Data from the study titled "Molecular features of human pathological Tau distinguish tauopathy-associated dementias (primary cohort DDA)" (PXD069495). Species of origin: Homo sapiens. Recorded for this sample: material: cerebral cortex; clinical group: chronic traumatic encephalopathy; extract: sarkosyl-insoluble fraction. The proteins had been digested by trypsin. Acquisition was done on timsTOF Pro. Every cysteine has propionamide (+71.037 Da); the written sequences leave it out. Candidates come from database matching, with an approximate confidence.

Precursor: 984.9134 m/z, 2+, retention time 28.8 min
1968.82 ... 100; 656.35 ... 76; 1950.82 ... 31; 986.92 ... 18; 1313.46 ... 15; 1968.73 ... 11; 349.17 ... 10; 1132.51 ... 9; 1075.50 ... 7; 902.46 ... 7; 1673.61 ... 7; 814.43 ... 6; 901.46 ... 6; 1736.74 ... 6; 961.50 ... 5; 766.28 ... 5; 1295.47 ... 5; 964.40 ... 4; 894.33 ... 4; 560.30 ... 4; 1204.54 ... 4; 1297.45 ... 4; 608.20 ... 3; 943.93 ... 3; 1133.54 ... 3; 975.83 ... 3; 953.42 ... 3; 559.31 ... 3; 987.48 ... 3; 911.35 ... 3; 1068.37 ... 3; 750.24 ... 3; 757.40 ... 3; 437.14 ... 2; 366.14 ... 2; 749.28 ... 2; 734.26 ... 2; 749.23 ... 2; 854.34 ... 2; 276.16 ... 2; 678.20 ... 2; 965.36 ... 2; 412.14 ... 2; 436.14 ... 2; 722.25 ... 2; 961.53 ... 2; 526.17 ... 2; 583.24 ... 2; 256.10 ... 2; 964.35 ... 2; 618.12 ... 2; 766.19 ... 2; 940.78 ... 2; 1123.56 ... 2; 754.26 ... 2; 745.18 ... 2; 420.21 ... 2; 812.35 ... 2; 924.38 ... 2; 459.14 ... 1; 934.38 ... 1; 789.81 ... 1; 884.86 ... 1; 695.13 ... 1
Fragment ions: 349.17 (y2), 559.31 (y4), 656.35 (y5), 757.40 (y6), 814.43 (y7), 901.46 (y8), 1075.50 (y9), 1132.51 (y10), 812.35 (y15(2+)), 608.20 (b6), 766.28 (b8), 894.33 (b10), 1068.37 (b11), 1313.46 (b14), 678.20 (b7-NH3), 749.23 (b8-NH3), 1295.47 (b14-H2O), 1968.82 (p), 437.14 (int(SSM(ox)D)), 902.46 (y8 M+1)
Call: GNSSM(ox)DSAAGCSGTPPICR (high)
PTMs: oxidation on M5 | Elemental formula: C75H125N25O31S3 | Calculated monoisotopic mass: 1967.8135 Da | Error: -0.7 ppm | Matched intensity: 63% | Source protein: Neurofibromin (NF1, P21359) | Location: 663-681 | Order taken from the database: G1-S4, M5-D6, S7-A8, P16-I17, C18-R19